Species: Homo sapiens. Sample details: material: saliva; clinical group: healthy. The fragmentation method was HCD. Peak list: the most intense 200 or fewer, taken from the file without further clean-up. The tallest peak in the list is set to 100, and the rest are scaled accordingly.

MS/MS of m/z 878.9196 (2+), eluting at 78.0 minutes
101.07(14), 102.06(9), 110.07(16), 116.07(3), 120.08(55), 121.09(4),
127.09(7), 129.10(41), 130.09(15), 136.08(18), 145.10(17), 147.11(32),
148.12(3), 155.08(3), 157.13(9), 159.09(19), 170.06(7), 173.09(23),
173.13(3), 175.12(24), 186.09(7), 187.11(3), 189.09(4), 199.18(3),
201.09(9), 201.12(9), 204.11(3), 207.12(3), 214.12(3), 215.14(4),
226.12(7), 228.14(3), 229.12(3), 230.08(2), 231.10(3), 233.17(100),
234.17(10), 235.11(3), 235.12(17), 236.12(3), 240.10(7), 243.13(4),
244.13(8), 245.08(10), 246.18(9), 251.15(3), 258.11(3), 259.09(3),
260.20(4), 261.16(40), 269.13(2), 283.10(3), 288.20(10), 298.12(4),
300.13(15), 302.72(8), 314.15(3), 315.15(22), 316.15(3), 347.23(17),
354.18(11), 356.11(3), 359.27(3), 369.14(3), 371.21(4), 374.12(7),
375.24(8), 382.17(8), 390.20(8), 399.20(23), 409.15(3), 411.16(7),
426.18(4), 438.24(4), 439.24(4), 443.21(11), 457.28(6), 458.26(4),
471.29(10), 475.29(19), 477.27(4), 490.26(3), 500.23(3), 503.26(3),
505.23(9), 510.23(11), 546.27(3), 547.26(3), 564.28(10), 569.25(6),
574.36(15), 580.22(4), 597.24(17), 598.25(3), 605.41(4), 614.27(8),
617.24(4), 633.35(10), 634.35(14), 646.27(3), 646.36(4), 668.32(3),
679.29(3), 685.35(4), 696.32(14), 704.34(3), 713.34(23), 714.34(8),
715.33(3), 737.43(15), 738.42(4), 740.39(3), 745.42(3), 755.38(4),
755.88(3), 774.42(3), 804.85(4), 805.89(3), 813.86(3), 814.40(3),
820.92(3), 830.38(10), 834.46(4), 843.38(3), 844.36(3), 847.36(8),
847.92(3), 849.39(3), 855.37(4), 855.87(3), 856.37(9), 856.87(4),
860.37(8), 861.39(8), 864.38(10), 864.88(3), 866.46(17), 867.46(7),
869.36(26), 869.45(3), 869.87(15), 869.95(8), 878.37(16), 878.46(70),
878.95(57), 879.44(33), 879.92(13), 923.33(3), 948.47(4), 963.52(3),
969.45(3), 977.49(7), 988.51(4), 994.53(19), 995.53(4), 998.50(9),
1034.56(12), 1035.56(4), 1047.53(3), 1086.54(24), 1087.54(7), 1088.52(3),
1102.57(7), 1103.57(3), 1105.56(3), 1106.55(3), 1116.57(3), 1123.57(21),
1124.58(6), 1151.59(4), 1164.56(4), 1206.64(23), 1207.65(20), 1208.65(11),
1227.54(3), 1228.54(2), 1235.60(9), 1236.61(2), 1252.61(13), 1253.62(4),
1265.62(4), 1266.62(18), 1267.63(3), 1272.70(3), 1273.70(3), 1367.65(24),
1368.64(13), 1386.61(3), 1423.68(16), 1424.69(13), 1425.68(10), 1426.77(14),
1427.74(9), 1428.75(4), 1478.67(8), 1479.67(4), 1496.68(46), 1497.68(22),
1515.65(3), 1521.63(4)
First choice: FIEN(deam)EEQEYVQTVK
Reliability: 99%
Matched intensity: 35%
Source protein: Annexin A1 (ANXA1, P04083)
Location: 13-26
Species: Homo sapiens
Marked peaks:
101.07 → immonium Q
102.06 → immonium E
120.08 → immonium F
121.09 → immonium F iso1
129.10 → y1-H2O+
130.09 → y1-NH3+
136.08 → immonium Y
147.11 → y1+
148.12 → y1+ iso1
233.17 → a2+
234.17 → a2+ iso1
246.18 → y2+
261.16 → b2+
347.23 → y3+
356.11 → int. EN(deam)E-H2O
374.12 → int. EN(deam)E
390.20 → b3+
457.28 → y4-H2O+
458.26 → y4-NH3+
475.29 → y4+
505.23 → b4+
574.36 → y5+
617.24 → b5-NH3+
737.43 → y6+
866.46 → y7+
867.46 → y7+ iso1
977.49 → y8-NH3+
994.53 → y8+
995.53 → y8+ iso1
1105.56 → y9-H2O+
1106.55 → y9-NH3+
1123.57 → y9+
1124.58 → y9+ iso1
1252.61 → y10+
1253.62 → y10+ iso1
1367.65 → y11+
1368.64 → y11+ iso1
1478.67 → y12-H2O+
1479.67 → y12-H2O+ iso1
1496.68 → y12+
1497.68 → y12+ iso1